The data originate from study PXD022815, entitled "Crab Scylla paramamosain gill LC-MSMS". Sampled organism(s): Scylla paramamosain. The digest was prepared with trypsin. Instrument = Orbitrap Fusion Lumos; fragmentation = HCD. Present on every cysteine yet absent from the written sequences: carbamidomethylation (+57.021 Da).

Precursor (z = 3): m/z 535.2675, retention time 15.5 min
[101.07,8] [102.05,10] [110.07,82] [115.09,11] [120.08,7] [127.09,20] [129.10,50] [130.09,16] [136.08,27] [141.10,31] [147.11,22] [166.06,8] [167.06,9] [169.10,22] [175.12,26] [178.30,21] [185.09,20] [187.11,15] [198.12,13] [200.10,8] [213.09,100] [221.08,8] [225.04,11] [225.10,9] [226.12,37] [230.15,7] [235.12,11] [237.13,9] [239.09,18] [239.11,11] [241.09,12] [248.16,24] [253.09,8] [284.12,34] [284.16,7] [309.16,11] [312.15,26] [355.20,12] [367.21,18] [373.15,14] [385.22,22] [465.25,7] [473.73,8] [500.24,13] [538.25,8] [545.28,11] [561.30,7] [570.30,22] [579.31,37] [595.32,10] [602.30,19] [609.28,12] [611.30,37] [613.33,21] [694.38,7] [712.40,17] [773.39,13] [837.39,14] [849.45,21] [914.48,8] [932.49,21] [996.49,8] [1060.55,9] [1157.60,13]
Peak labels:
101.07  Q immonium
110.07  H immonium
129.10  y1-H2O
130.09  y1-NH3
141.10  a2
147.11  y1
169.10  b2
230.15  y2-H2O
248.16  y2
284.12  b3
312.15  int PDV
367.21  y3-H2O
373.15  int PQM(ox)
385.22  y3
465.25  int HVID
500.24  y4
579.31  y10-CH4SO^2
595.32  y5-H2O
602.30  y10-H2O^2
609.28  int PQM(ox)HV
611.30  y10^2
613.33  y5
694.38  y6-H2O
712.40  y6
849.45  y7
932.49  y8-CH4SO
996.49  y8
1060.55  y9-CH4SO
1157.60  y10-CH4SO
Putative peptide: APDVPQM(ox)HVIDHTK, 0.99
Monoisotopic mass: 1602.7824 Da; Bonds covered: 11 of 13; From protein: Uncharacterized protein (O3P69_000074, A0AAW0UU91); Species: Scylla paramamosain; Precursor neutral mass: 1602.781 Da; Termini: one end was not made by the enzyme; Residues whose order the peaks leave open: A1-P2, P5-Q6